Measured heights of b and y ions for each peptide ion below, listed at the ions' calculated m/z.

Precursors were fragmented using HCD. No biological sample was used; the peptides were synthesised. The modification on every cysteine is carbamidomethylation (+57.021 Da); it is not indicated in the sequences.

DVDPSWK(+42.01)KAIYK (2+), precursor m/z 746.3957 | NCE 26
147.113	5	y1
215.103	4	b2
310.176	11	y2
330.130	4	b3
423.260	2	y3
494.297	3	y4
581.835	100	y9^2+
622.392	1	y5
639.348	12	y10^2+
688.882	5	y11^2+
792.498	3	y6
978.577	2	y7
1065.609	2	y8
1069.531	4	b9
1162.662	8	y9
1182.615	9	b10
1277.689	3	y10
1345.679	3	b11

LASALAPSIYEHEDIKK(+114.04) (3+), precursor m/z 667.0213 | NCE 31
131.081	3	y1^2+
185.128	29	b2
272.160	29	b3
343.198	15	b4
389.251	10	y2
442.235	2	y6^2+
456.282	3	b5
502.335	5	y3
588.288	4	y8^2+
617.362	3	y4
644.830	5	y9^2+
688.346	6	y10^2+
736.873	100	y11^2+
746.404	5	y5
772.391	47	y12^2+
805.907	2	b15^2+
828.933	16	y13^2+
864.452	5	y14^2+
883.463	10	y6
907.968	17	y15^2+
943.486	5	y16^2+
1012.506	6	y7
1175.569	11	y8
1288.653	1	y9
1375.685	3	y10
1472.738	12	y11
1543.775	2	y12

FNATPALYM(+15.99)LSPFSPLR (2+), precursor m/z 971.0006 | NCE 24
175.119	3	y1
262.119	25	b2
333.156	25	b3
385.256	11	y3
434.203	29	b4
472.288	7	y4
602.293	4	b6
670.358	2	y11^2+
715.377	6	b7
716.409	36	y6
754.403	100	y13^2+
803.441	24	y7
804.926	17	y14^2+
840.445	2	y15^2+
878.441	4	b8
916.525	11	y8
1025.476	2	b9
1063.560	15	y9
1138.560	3	b10
1225.592	5	b11
1226.624	31	y10
1339.708	10	y11
1410.745	4	y12
1507.798	71	y13
1608.845	4	y14
1679.883	3	y15

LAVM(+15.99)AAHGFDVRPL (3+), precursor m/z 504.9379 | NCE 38
185.128	33	b2
229.155	21	y2
284.197	2	b3
385.256	8	y3
470.754	47	y8^2+
484.324	100	y4
506.272	10	y9^2+
541.791	12	y10^2+
599.351	11	y5
615.308	15	y11^2+
664.843	6	y12^2+
691.356	1	b13^2+
700.361	5	y13^2+
746.420	9	y6
803.441	54	y7
940.500	30	y8
1011.537	11	y9
1082.574	12	y10

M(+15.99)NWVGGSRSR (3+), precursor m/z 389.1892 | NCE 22
262.086	13	b2
281.656	2	y5^2+
310.167	54	y6^2+
359.701	100	y7^2+
448.165	6	b3
452.741	81	y8^2+
509.762	43	y9^2+
619.327	1	y6

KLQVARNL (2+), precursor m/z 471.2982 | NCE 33
242.186	8	b2
246.145	1	y2
348.729	1	b6^2+
370.245	4	b3
402.246	3	y3
405.751	2	b7^2+
469.313	2	b4
473.283	18	y4
572.352	33	y5
700.410	100	y6
813.494	68	y7